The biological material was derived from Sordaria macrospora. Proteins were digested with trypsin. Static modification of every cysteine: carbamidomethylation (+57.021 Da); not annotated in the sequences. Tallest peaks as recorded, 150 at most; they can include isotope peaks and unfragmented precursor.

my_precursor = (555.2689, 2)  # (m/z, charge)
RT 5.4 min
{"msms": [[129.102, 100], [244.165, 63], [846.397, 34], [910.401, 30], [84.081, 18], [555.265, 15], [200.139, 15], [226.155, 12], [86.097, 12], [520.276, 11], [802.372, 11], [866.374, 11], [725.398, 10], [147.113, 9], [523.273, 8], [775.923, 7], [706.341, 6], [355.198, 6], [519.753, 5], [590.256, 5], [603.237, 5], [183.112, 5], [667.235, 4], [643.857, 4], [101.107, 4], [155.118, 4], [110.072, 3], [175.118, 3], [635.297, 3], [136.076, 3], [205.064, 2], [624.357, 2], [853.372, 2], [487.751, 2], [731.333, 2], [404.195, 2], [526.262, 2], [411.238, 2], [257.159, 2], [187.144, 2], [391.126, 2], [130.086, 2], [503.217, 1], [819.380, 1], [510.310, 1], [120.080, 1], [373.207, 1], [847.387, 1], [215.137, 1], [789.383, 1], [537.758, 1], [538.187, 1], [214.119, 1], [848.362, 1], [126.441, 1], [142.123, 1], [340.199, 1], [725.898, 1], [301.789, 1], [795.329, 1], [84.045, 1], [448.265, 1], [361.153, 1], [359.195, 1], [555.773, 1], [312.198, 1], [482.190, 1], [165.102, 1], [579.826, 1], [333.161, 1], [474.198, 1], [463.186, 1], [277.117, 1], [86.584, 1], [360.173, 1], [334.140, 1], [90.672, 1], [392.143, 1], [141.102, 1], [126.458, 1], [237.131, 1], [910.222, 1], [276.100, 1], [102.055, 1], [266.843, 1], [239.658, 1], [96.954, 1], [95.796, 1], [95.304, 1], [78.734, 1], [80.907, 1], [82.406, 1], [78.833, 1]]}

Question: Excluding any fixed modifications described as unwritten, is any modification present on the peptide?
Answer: Yes. Modification(s): oxidation on M4.

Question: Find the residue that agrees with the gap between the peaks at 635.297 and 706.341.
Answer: For a gap of 71.044, the match is alanine (A), with residue mass 71.037.

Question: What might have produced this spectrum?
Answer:
1. AKGM(ox)ADFEPK [confident, 99%]

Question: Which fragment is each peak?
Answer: 84.05 is immonium E-H2O, 84.08 is immonium K-NH3, 101.11 is immonium K, 102.06 is immonium E, 120.08 is immonium F, 129.10 is y1-H2O, 130.09 is y1-NH3, 147.11 is y1, 183.11 is b2-NH3, 200.14 is b2, 226.16 is y2-H2O, 244.17 is y2, 257.16 is b3, 276.10 is internal GM(ox)A, 333.16 is internal KGM(ox), 334.14 is internal ADF, 340.20 is b4-CH4SO, 355.20 is y3-H2O, 373.21 is y3, 391.13 is internal GM(ox)AD, 392.14 is internal DFE, 404.20 is b4, 487.75 is y9-CH4SO²⁺, 519.75 is y9²⁺, 520.28 is y4, 523.27 is prec-CH4SO²⁺, 526.26 is b6-CH4SO, 555.27 is prec²⁺, 590.26 is b6, 635.30 is y5, 706.34 is y6, 802.37 is b8-CH4SO, 846.40 is y8-CH4SO, 848.36 is b8-H2O, 853.37 is y7, 866.37 is b8, 910.40 is y8

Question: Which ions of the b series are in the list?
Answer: b2, b3, b4, b6 and b8.

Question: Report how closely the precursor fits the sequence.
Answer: That is an error of +0.9 ppm, since the calculated m/z is 555.2684.